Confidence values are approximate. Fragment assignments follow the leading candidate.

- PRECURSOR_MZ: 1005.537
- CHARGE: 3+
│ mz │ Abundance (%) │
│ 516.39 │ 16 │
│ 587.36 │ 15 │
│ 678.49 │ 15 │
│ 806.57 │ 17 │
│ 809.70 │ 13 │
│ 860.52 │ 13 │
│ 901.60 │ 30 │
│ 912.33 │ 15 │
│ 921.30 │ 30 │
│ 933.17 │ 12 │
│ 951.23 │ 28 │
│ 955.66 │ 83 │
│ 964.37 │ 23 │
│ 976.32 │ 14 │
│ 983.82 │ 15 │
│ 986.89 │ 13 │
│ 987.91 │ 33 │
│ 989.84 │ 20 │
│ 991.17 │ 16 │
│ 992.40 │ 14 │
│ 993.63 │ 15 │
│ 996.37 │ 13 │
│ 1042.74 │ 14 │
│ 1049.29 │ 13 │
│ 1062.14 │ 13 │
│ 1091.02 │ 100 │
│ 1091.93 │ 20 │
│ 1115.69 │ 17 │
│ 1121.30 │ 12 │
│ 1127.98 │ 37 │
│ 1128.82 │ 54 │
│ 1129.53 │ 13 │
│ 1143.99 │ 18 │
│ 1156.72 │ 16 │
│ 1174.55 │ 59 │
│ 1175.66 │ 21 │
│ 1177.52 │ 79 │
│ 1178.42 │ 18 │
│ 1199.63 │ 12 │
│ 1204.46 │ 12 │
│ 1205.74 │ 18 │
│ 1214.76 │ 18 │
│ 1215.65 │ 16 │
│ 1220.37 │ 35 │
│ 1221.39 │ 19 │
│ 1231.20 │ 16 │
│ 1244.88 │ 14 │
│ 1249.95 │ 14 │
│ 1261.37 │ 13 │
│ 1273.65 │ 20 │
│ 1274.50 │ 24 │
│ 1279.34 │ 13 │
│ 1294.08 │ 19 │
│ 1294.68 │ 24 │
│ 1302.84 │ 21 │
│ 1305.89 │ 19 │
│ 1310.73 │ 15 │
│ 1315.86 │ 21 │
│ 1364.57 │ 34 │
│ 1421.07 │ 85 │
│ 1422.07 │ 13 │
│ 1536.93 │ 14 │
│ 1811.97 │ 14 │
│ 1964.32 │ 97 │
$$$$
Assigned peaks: y4 (516.39); y5 (587.36); y8 (901.60); y10 (1115.69); y11 (1244.88); y17(2+) (921.30); y20(2+) (1042.74); y22(2+) (1143.99); b7 (860.52); b11 (1174.55); b23(2+) (1214.76); b26(2+) (1364.57); b27(2+) (1421.07); b23-18(2+) (1205.74); b25-18(2+) (1305.89); b11 isotope (1175.66)
First choice: QLC(cam)TILMASGVPADVLTETINTVAEVIR
Reliability: probable
Modifications: carbamidomethylation on C3
Chemical formula: C130H224N34O43S2
Theoretical neutral mass: 3013.5828 Da
Bonds covered: 11 of 27
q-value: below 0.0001
Measured neutral mass: 3013.589 Da

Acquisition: Species: Magallana gigas. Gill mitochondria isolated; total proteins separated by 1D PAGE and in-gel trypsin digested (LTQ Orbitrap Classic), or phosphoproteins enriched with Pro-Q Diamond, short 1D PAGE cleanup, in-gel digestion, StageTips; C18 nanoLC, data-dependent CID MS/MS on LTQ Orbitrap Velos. Sample conditions: material: gill mitochondria; extract: phosphoprotein-enriched mitochondrial proteins. The sample was digested using trypsin. Low-resolution MS/MS; allow 0.5 m/z on fragment masses.